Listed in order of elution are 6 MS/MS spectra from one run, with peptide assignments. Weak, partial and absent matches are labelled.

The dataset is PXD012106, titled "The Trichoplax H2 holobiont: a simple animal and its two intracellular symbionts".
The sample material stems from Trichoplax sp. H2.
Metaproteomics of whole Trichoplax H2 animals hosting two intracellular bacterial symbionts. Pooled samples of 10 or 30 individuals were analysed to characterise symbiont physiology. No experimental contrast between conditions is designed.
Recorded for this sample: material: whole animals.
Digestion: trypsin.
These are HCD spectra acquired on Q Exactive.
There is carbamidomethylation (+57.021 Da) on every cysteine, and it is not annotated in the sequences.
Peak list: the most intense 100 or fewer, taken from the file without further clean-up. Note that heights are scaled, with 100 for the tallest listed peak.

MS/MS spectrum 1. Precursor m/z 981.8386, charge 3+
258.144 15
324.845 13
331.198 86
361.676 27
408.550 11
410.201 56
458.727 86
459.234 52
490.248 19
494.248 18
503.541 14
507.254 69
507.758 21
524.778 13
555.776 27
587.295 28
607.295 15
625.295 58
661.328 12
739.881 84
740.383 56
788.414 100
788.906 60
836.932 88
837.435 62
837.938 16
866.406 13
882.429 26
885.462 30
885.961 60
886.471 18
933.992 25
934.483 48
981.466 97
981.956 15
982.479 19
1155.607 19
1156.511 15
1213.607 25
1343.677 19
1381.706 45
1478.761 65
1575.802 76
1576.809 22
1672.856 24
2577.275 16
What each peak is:
| m/z | ion |
|---|---|
| 788.414 | y16^2+ |
| 836.932 | y17^2+ |
| 331.198 | y3 |
| 739.881 | y15^2+ |
| 1575.802 | y16 |
| 1478.761 | y15 |
| 837.435 | y17^2+ iso1 |
| 885.961 | y18^2+ iso1 |
| 410.201 | internal SQPP |
| 740.383 | y15^2+ iso1 |
| 1381.706 | y14 |
| 885.462 | y18^2+ |
| 882.429 | b10 |
| 1213.607 | y12 |
| 933.992 | y19^2+ |
| 1672.856 | y17 |
| 1576.809 | y16 iso1 |
| 837.938 | y17^2+ iso2 |
| 258.144 | b3 |
Leading candidate: SVAPPTGGSQPPPPPPPPAPTANSNANLPSK isolated at M+1, probability 90%
From protein: WH1 domain-containing protein (TRIADDRAFT_57130, B3S0P9)
Order taken from the database: S1-A3, P4-Q10, P18-A19, P20-L28, P29-K31

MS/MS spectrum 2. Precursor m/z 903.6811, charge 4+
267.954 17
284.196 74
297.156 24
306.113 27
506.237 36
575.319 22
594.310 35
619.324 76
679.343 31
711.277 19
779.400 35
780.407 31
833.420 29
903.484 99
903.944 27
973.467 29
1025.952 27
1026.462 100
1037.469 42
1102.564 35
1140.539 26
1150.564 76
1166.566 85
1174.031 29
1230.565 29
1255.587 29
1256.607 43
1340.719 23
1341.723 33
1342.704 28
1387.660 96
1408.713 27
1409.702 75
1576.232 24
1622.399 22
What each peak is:
| m/z | ion |
|---|---|
| 1026.462 | b18^2+ iso1 |
| 1150.564 | y10 |
| 619.324 | y5 |
| 284.196 | b3 |
| 1037.469 | y9 |
| 506.237 | y4 |
| 1230.565 | b22^2+ |
| 833.420 | y7 |
| 1174.031 | b21^2+ |
| 1025.952 | b18^2+ |
| 297.156 | internal PQA |
Leading candidate: AIVDCGFEHPSAVQHECIPQAILGM(ox)DVICQAK isolated at M+2, probability 90%
From protein: RNA helicase (TRIADDRAFT_63649, B3RP53)
Order taken from the database: A1-V3, D4-I18, P19-A21, G24-M25, D26-V27, C29-K32

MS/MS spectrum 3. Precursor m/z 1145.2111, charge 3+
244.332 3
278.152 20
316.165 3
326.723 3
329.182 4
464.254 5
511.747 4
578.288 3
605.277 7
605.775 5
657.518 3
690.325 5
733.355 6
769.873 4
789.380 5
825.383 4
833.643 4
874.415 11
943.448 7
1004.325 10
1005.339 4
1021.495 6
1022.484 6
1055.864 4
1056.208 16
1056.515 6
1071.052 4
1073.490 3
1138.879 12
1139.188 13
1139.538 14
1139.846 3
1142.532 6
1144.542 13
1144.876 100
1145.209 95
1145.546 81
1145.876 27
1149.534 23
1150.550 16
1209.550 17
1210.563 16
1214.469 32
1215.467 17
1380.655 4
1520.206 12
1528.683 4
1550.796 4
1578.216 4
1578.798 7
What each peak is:
| m/z | ion |
|---|---|
| 1144.876 | precursor^3+ iso1 |
| 1145.209 | precursor^3+ iso2 |
| 1145.546 | precursor^3+ iso3 |
| 1149.534 | b9 |
| 278.152 | y2 |
| 1209.550 | y10 |
| 1210.563 | y10 iso1 |
| 1144.542 | precursor^3+ |
| 1138.879 | precursor-NH3^3+ |
| 874.415 | b7 |
| 943.448 | y8 |
| 605.277 | y10^2+ |
| 1021.495 | b8 |
| 605.775 | y10^2+ iso1 |
| 690.325 | y12^2+ |
| 464.254 | y4 |
| 789.380 | b13^2+ |
| 825.383 | y7-NH3 |
| 329.182 | internal SAGI |
| 316.165 | internal PAF |
| 578.288 | y5 |
Leading candidate: FRCPEALFQPAFLGMESAGIHETTYNSVMK isolated at M+2, probability 90%
From protein: Actin (actin, Q7YTV5)
Order taken from the database: F1-L7, P10-L13, G14-A18, G19-I20, H21-E22, T23-Y25, S27-V28, M29-K30

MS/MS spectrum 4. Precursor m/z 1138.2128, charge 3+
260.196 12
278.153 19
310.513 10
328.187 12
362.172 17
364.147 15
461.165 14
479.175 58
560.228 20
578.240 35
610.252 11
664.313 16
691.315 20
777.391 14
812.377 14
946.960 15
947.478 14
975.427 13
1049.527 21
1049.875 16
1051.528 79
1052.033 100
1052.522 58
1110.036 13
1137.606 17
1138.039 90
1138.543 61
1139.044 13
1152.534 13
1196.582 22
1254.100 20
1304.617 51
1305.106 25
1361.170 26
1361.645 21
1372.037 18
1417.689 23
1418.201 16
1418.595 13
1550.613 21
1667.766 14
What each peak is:
| m/z | ion |
|---|---|
| 1052.033 | y18^2+ iso1 |
| 1051.528 | y18^2+ |
| 479.175 | b4 |
| 578.240 | b5 |
| 1361.645 | y10-H2O |
| 560.228 | b5-H2O |
| 278.153 | y2 |
| 362.172 | internal FDV |
| 364.147 | b3 |
| 461.165 | b4-H2O |
| 328.187 | internal DVI |
Leading candidate: SEFDVIITDSSDPIGPASSLFEKEYYELMK isolated at M+2, probability 60%

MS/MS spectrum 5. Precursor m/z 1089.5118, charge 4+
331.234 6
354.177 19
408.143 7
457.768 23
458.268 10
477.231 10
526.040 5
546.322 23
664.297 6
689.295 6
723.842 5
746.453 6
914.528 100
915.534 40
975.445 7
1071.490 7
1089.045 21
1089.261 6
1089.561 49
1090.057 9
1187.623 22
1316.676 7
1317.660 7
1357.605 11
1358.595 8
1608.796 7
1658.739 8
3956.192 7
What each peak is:
| m/z | ion |
|---|---|
| 914.528 | y9 |
| 915.534 | y9 iso1 |
| 457.768 | y9^2+ |
| 546.322 | y5 |
| 1187.623 | y12 |
| 354.177 | internal PQQ |
| 1357.605 | b13 |
| 458.268 | y9^2+ iso1 |
| 1658.739 | b16 |
| 1071.490 | b9 |
| 408.143 | internal YED |
| 975.445 | y18-H2O^2+ |
| 1316.676 | y13 |
| 1608.796 | y15 |
| 664.297 | b6 |
| 746.453 | y7 |
| 1089.261 | precursor^4+ |
| 331.234 | y3 |
Leading candidate: EGLSYNPYFTGGAIGMPQQLFDDMLEYEDGTPATVSQLAK isolated at M+1, probability 90%
From protein: Cytochrome c1, heme protein, mitochondrial (TRIADDRAFT_37081, B3RJF4)
Order taken from the database: E1-N6, P7-F9, T10-A13, I14-M16, P17-L25, E26-Y27, D29-T31, P32-A33, T34-V35, S36-Q37, L38-K40

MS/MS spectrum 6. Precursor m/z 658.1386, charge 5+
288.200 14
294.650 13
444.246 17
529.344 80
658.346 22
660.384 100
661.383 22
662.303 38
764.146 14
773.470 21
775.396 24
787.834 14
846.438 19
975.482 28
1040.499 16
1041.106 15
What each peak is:
| m/z | ion |
|---|---|
| 660.384 | y5 |
| 529.344 | y4 |
| 662.303 | b6 |
| 975.482 | b9 |
| 775.396 | b7 |
| 661.383 | y5 iso1 |
| 773.470 | y6 |
| 846.438 | b8 |
| 1040.499 | b19-NH3^2+ |
| 288.200 | y2 |
Leading candidate: KAFDEAIAELDSLAEDSYKDSTLIMQLLR isolated at M+1, probability 90%
From protein: 14-3-3 protein epsilon (TRIADDRAFT_63383, B3S6H3)
Order taken from the database: K1-A6, L10-L23, Q26-L27, L28-R29